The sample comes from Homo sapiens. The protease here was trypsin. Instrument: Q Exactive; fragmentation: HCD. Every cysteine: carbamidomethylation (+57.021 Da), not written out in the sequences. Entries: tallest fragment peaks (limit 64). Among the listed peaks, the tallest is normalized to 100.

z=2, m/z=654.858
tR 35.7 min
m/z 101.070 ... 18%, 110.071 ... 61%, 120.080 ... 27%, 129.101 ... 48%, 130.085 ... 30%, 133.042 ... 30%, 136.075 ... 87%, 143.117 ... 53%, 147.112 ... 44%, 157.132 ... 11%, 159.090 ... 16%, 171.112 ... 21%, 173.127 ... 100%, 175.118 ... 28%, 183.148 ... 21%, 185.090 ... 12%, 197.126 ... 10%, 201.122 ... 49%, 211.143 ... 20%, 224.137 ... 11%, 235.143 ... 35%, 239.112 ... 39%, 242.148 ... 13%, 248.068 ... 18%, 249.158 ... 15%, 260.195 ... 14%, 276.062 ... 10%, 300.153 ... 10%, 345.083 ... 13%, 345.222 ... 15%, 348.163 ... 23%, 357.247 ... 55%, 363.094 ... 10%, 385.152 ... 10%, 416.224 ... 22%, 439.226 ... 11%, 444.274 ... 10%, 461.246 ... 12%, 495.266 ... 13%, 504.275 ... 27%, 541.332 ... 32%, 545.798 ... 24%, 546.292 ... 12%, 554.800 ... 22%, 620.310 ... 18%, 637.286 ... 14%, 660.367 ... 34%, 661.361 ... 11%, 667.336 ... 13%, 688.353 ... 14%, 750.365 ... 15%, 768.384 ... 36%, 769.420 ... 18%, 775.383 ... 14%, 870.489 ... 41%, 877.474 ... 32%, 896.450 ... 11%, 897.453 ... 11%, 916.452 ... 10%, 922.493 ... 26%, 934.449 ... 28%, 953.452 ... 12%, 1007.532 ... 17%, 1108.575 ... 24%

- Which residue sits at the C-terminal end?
  Residue: lysine (K).

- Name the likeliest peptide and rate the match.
  1. TVTHTDLPSPLK	0.99

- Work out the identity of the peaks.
  147.112 is y1, 260.195 is y2, 357.247 is y3, 444.274 is y4, 541.332 is y5, 870.489 is y8, 504.275 is y9²⁺, 554.800 is y10²⁺, 201.122 is b2, 439.226 is b4, 768.384 is b7, 129.101 is y1-H2O, 130.085 is y1-NH3, 495.266 is y9-H2O²⁺, 545.798 is y10-H2O²⁺, 546.292 is y10-NH3²⁺, 637.286 is b6-H2O, 934.449 is b9-H2O, 173.127 is a2, 183.148 is LP-CO internal, 185.090 is PS internal, 211.143 is LP internal, 239.112 is TH internal, 110.071 is immonium H